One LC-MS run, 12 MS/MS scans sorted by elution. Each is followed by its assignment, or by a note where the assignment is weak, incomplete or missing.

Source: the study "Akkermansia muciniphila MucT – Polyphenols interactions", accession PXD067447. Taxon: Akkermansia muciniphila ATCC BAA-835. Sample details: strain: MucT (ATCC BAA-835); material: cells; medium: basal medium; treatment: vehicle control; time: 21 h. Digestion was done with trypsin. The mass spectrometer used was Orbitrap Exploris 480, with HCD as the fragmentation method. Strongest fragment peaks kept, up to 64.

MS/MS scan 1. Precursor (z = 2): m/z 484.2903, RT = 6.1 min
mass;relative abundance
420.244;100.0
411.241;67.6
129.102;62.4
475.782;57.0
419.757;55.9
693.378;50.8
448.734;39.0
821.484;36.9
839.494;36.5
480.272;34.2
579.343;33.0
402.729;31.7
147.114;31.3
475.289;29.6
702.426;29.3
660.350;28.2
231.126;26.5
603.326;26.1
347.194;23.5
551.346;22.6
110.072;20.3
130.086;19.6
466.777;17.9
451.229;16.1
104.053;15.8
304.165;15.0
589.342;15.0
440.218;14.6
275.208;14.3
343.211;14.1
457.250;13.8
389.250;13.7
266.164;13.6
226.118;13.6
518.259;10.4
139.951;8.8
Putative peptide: KHLDAGAKK - 0.98
Peak identities: 147.114 is y1; 275.208 is y2; 589.342 is y6; 702.426 is y7; 839.494 is y8; 420.244 is y8^2+; 266.164 is b2; 693.378 is b7; 347.194 is b7^2+; 821.484 is b8; 411.241 is b8^2+; 130.086 is y1-17; 402.729 is b8-17^2+; 475.289 is precursor-18^2+; 475.782 is precursor-17^2+; 110.072 is immonium H

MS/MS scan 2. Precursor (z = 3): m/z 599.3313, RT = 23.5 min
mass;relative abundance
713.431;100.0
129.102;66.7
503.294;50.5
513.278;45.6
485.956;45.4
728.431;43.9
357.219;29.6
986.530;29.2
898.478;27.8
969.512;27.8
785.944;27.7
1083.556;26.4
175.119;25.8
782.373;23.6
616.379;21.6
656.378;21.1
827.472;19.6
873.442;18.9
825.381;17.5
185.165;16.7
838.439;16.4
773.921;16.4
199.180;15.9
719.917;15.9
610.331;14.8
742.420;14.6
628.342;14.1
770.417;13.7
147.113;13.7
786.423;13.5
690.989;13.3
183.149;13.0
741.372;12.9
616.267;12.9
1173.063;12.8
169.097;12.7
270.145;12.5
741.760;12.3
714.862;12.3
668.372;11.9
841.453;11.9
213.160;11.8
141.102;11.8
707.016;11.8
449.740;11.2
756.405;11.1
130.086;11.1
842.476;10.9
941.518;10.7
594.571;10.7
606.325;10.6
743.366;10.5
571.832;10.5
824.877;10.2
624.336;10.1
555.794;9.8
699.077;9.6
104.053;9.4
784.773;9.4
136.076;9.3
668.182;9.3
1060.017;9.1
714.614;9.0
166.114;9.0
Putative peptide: EGLRNVTAGANPISLQR - 0.99
Peak identities: 175.119 is y1; 503.294 is y4; 616.379 is y5; 713.431 is y6; 357.219 is y6^2+; 827.472 is y7; 770.417 is b7; 841.453 is b8; 898.478 is b9; 449.740 is b9^2+; 969.512 is b10; 1083.556 is b11; 555.794 is y11-17^2+; 742.420 is a7; 941.518 is a10

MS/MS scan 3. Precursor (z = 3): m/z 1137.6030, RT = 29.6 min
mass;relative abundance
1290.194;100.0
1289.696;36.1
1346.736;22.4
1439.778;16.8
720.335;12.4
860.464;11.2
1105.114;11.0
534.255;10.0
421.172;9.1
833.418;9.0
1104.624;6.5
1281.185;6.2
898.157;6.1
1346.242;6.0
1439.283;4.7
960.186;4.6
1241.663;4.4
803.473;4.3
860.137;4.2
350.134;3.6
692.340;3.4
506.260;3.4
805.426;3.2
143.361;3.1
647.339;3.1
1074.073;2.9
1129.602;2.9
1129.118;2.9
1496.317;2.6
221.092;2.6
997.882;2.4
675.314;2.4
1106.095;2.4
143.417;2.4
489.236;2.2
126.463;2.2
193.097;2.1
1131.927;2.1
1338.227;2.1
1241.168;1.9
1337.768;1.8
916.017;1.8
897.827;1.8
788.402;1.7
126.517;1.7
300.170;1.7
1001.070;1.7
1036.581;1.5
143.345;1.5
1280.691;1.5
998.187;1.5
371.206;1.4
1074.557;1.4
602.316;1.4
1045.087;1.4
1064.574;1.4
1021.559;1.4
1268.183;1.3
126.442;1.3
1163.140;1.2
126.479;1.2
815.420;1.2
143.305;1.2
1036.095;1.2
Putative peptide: GYEALWLPGTDHAGIATQVRVEKDLKQTTGR - 0.90
Peak identities: 803.473 is y7; 1036.095 is y19^2+; 1104.624 is y20^2+; 1241.168 is y23^2+; 1289.696 is y24^2+; 1346.242 is y25^2+; 1439.283 is y26^2+; 221.092 is b2; 350.134 is b3; 421.172 is b4; 534.255 is b5; 720.335 is b6; 833.418 is b7; 1280.691 is y24-18^2+; 1281.185 is y24-17^2+; 193.097 is a2; 506.260 is a5; 692.340 is a6; 805.426 is a7; 1131.927 is precursor-17^3+; 371.206 is internal-ALW; 1241.663 is y23^2+ isotope; 1290.194 is y24^2+ isotope

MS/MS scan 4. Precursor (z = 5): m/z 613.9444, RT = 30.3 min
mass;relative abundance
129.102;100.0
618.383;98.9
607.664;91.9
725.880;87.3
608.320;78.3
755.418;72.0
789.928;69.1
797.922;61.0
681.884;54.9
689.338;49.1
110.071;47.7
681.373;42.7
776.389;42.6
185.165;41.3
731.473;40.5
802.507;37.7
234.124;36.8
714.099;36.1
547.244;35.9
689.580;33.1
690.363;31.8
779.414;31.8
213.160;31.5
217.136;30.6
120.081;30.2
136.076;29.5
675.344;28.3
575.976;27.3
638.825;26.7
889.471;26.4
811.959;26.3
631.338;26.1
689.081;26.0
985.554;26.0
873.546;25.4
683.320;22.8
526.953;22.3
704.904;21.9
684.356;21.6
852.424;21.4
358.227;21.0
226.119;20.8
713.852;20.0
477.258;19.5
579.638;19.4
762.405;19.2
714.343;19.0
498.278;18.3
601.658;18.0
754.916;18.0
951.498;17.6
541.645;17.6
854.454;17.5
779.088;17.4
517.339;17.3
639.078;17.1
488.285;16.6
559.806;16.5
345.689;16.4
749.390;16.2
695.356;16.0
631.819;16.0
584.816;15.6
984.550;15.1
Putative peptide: NKPHVNVGTIGHVDHGKTSLTAAITSVLAK - 0.90
Peak identities: 517.339 is y5; 618.383 is y6; 731.473 is y7; 802.507 is y8; 873.546 is y9; 984.550 is y29^3+; 477.258 is b4; 690.363 is b6; 345.689 is b6^2+; 631.338 is b18^3+; 779.088 is b23^3+; 129.102 is y1-18; 226.119 is b2-17; 725.880 is b14-18^2+; 110.071 is immonium H

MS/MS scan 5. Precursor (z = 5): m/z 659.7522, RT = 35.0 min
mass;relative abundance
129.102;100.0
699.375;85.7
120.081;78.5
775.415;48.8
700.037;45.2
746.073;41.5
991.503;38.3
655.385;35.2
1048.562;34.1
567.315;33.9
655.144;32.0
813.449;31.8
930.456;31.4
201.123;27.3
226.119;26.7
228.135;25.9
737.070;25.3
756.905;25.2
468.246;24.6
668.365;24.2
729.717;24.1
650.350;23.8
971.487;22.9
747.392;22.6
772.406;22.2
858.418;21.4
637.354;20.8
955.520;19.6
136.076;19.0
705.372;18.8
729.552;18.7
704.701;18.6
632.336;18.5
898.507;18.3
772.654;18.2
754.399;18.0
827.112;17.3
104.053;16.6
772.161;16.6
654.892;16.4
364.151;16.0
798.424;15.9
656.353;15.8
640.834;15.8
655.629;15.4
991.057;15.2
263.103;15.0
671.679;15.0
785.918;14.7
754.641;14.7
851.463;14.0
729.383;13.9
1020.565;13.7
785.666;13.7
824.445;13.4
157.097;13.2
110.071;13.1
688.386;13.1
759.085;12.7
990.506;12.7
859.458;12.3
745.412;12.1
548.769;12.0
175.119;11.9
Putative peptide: GVPQIEVTFDIDANGILHVSAKDKGTGKEQK - 0.90
Peak identities: 747.392 is y7; 990.506 is y9; 688.386 is y13^2+; 756.905 is y14^2+; 813.449 is y15^2+; 898.507 is y17^2+; 955.520 is y18^2+; 637.354 is y18^3+; 991.057 is y19^2+; 1048.562 is y20^2+; 699.375 is y20^3+; 737.070 is y21^3+; 775.415 is y22^3+; 157.097 is b2; 824.445 is b8; 729.383 is y7-18; 129.102 is a2; 656.353 is precursor-17^5+; 201.123 is internal-VT; 226.119 is internal-PQ; 263.103 is internal-FD; 364.151 is internal-TFD; 468.246 is internal-PQIE; 567.315 is internal-PQIEV; 668.365 is internal-PQIEVT; 110.071 is immonium H; 120.081 is immonium F

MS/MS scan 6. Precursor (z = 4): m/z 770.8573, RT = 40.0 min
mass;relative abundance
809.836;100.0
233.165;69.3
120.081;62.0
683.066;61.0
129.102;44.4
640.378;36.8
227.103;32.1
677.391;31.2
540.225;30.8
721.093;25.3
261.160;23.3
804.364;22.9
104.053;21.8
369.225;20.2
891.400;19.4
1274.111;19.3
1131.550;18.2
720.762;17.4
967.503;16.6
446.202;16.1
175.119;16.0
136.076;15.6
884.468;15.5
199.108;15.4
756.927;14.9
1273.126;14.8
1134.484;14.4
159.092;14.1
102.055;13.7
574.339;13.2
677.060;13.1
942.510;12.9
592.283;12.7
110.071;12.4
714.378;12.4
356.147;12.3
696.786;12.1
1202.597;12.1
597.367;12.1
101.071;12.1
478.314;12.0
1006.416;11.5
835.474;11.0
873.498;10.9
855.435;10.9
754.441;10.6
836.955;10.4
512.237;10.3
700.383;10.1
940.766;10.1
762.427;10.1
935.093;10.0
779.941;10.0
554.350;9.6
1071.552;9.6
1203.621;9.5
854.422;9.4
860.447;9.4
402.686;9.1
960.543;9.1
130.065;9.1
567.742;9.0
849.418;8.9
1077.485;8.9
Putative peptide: FIETIDKLLEEMPEEEGADSPDGKCER - 0.90
Peak identities: 175.119 is y1; 592.283 is y5; 804.364 is y7; 402.686 is y7^2+; 891.400 is y8; 446.202 is y8^2+; 1006.416 is y9; 1134.484 is y11; 567.742 is y11^2+; 696.786 is y13^2+; 809.836 is y15^2+; 540.225 is y15^3+; 940.766 is y25^3+; 261.160 is b2; 960.543 is b8; 233.165 is a2; 356.147 is internal-PEE; 102.055 is immonium E; 104.053 is immonium M; 120.081 is immonium F

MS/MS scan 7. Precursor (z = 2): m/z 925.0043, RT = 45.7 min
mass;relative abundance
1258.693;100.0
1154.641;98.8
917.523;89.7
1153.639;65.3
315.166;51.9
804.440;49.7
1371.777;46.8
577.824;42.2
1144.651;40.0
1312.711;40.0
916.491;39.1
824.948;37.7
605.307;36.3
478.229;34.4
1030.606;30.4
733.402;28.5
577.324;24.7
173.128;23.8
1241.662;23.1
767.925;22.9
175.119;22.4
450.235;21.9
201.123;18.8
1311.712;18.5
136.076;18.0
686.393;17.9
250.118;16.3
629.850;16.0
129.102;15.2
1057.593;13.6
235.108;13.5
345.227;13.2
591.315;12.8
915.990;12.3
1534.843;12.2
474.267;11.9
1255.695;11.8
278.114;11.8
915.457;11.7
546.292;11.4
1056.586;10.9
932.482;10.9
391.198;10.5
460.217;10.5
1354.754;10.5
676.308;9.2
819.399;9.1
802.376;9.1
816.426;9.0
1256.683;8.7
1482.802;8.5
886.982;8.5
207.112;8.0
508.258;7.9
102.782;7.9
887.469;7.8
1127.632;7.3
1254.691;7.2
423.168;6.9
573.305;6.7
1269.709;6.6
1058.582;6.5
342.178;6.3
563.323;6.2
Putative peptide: SLNYLNNILAKMEAVR - 0.99
Peak identities: 175.119 is y1; 345.227 is y3; 474.267 is y4; 605.307 is y5; 733.402 is y6; 804.440 is y7; 917.523 is y8; 1030.606 is y9; 1144.651 is y10; 1258.693 is y11; 629.850 is y11^2+; 1371.777 is y12; 686.393 is y12^2+; 1534.843 is y13; 767.925 is y13^2+; 824.948 is y14^2+; 201.123 is b2; 315.166 is b3; 478.229 is b4; 591.315 is b5; 819.399 is b7; 932.482 is b8; 1127.632 is y10-17; 1241.662 is y11-17; 1354.754 is y12-17; 816.426 is y14-17^2+; 460.217 is b4-18; 573.305 is b5-18; 802.376 is b7-17; 915.457 is b8-17; 173.128 is a2; 450.235 is a4; 563.323 is a5; 915.990 is precursor-18^2+; 916.491 is precursor-17^2+; 250.118 is internal-NY-28; 278.114 is internal-NY; 342.178 is internal-LNN; 391.198 is internal-LNY; 136.076 is immonium Y
Likely interfering peptide: YAMGLGTPPQLLEMVAR (2+), giving 235.108 is b2; 423.168 is b4; 1056.586 is y9; 1153.639 is y10; 1254.691 is y11; 1311.712 is y12

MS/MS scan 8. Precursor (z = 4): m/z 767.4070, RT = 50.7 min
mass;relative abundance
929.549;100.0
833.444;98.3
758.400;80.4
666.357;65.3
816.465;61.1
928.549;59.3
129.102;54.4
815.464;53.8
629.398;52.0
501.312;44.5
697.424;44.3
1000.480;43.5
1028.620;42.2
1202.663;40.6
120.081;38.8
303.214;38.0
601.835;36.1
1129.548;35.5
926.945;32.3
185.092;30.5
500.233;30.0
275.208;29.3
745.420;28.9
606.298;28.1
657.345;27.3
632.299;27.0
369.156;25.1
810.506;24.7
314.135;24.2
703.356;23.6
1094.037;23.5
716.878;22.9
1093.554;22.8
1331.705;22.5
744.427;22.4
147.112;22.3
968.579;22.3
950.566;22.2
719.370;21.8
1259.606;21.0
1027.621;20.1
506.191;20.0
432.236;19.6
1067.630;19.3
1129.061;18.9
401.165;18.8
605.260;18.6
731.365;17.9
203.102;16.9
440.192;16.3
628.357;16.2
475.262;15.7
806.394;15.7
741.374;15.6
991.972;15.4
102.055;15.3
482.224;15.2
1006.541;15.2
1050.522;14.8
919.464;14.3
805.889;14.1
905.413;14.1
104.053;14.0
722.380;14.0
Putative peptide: KGTPLSLIASVFNQEGTKEFAELMGDKR - 0.90
Peak identities: 303.214 is y2; 475.262 is y4; 606.298 is y5; 919.464 is y8; 741.374 is y13^2+; 805.889 is y14^2+; 926.945 is y16^2+; 1000.480 is y17^2+; 697.424 is b7; 810.506 is b8; 968.579 is b10; 991.972 is y17-17^2+; 950.566 is b10-18; 102.055 is immonium E; 104.053 is immonium M; 120.081 is immonium F; 806.394 is y14^2+ isotope

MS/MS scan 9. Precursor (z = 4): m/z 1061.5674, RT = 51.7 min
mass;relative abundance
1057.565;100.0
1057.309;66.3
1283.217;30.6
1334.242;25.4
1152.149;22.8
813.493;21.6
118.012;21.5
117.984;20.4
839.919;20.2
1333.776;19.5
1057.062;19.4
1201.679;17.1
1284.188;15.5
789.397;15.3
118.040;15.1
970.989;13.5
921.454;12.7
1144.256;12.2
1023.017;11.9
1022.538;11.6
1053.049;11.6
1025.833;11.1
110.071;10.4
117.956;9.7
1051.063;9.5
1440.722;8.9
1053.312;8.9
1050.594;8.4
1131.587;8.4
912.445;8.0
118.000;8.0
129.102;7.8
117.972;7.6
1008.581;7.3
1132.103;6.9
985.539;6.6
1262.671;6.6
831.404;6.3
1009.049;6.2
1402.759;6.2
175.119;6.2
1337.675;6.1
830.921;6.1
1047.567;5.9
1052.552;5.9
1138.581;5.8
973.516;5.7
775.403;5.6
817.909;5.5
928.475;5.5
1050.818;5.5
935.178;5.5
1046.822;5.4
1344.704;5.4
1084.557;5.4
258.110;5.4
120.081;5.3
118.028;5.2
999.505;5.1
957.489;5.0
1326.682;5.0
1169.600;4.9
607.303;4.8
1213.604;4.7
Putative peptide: VLAMANREAQELNHTYVGTEHLLLGLIRDGDGVAGQILR - 0.90
Peak identities: 175.119 is y1; 813.493 is y8; 985.539 is y10; 1008.581 is y19^2+; 1152.149 is y22^2+; 1201.679 is y23^2+; 1283.217 is y24^2+; 935.178 is y26^3+; 1084.557 is b10; 1213.604 is b11; 607.303 is b11^2+; 1326.682 is b12; 1440.722 is b13; 789.397 is b14^2+; 839.919 is b15^2+; 921.454 is b16^2+; 970.989 is b17^2+; 999.505 is b18^2+; 1144.256 is b31^3+; 830.921 is b15-18^2+; 831.404 is b15-17^2+; 912.445 is b16-18^2+; 1057.062 is precursor-18^4+; 1057.309 is precursor-17^4+; 258.110 is internal-QE; 110.071 is immonium H; 1057.565 is precursor-17^4+ isotope

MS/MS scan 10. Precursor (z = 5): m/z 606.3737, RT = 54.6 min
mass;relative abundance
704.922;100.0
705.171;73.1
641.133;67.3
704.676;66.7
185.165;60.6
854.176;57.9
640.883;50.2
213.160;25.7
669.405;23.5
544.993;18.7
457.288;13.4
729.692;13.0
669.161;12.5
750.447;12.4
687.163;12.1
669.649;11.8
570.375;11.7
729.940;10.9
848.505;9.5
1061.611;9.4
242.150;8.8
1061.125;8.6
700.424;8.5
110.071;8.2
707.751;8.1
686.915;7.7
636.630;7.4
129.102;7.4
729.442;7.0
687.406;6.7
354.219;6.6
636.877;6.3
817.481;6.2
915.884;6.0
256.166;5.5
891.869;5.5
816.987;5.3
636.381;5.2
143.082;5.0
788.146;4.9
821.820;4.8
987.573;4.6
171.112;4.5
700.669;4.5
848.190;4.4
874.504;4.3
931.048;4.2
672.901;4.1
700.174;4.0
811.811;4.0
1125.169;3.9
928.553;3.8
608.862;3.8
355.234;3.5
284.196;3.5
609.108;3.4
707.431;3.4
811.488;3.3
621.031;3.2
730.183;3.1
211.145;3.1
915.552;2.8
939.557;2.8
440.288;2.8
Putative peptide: IVAALPTIKFLLDQGARLVLTSHLGRPK - 0.90
Peak identities: 457.288 is y4; 570.375 is y5; 707.431 is y6; 354.219 is y6^2+; 816.987 is y15^2+; 544.993 is y15^3+; 874.504 is y16^2+; 931.048 is y17^2+; 621.031 is y17^3+; 987.573 is y18^2+; 1061.125 is y19^2+; 707.751 is y19^3+; 1125.169 is y20^2+; 750.447 is y20^3+; 788.146 is y21^3+; 821.820 is y22^3+; 854.176 is y23^3+; 891.869 is y24^3+; 915.552 is y25^3+; 213.160 is b2; 284.196 is b3; 355.234 is b4; 129.102 is y1-18; 817.481 is b16-18^2+; 185.165 is a2; 242.150 is internal-VAA; 256.166 is internal-AAL; 440.288 is internal-PTIK; 110.071 is immonium H; 915.884 is y25^3+ isotope

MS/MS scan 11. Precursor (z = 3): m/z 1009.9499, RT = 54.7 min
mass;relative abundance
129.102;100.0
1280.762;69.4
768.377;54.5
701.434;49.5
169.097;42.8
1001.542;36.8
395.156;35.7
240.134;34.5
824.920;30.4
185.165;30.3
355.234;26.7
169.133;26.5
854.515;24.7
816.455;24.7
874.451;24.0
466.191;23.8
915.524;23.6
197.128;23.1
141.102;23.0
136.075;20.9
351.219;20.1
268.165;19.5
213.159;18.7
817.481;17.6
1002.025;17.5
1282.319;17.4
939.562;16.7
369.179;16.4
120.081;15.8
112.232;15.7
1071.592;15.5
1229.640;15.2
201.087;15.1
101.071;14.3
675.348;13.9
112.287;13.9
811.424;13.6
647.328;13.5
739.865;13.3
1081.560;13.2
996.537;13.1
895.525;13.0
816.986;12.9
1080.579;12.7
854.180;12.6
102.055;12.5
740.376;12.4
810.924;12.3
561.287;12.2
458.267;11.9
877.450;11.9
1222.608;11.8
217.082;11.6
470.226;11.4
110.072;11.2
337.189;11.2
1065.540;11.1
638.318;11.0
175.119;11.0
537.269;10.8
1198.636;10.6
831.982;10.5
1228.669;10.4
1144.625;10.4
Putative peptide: IVAALPTIKFLLDQGARLVLTSHLGRPK - 0.60; alternatively another sequence or form - 0.40
Peak identities: 895.525 is y8; 816.986 is y15^2+; 1280.762 is y23^2+; 213.159 is b2; 355.234 is b4; 129.102 is y1-18; 817.481 is b16-18^2+; 185.165 is a2; 101.071 is immonium Q; 110.072 is immonium H; 120.081 is immonium F

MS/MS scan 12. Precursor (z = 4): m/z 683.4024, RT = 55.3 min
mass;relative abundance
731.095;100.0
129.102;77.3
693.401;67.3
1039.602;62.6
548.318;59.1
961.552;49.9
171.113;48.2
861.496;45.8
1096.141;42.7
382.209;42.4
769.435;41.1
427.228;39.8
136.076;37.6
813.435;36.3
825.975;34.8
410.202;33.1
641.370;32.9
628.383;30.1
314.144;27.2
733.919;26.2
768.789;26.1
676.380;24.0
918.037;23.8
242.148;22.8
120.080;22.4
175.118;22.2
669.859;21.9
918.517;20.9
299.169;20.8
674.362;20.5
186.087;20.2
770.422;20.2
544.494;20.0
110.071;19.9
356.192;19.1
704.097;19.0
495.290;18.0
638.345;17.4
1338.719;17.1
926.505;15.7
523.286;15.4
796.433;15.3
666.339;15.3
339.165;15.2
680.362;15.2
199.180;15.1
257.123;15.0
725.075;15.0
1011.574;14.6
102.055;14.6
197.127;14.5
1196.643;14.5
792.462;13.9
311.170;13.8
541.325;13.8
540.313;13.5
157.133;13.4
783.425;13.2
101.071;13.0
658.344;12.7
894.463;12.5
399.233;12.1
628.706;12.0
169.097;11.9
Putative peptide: LGANAILGVSLALAKAAAAQLHQPLYR - 0.99
Peak identities: 175.118 is y1; 548.318 is y4; 676.380 is y5; 813.435 is y6; 926.505 is y7; 1196.643 is y10; 1338.719 is y12; 669.859 is y12^2+; 733.919 is y13^2+; 769.435 is y14^2+; 825.975 is y15^2+; 861.496 is y16^2+; 918.037 is y17^2+; 961.552 is y18^2+; 641.370 is y18^3+; 1039.602 is y20^2+; 693.401 is y20^3+; 1096.141 is y21^2+; 731.095 is y21^3+; 768.789 is y22^3+; 792.462 is y23^3+; 171.113 is b2; 242.148 is b3; 356.192 is b4; 427.228 is b5; 540.313 is b6; 339.165 is b4-17; 410.202 is b5-17; 523.286 is b6-17; 399.233 is a5; 186.087 is internal-AN; 257.123 is internal-ANA; 299.169 is internal-NAI; 314.144 is internal-GANA; 101.071 is immonium Q; 110.071 is immonium H; 136.076 is immonium Y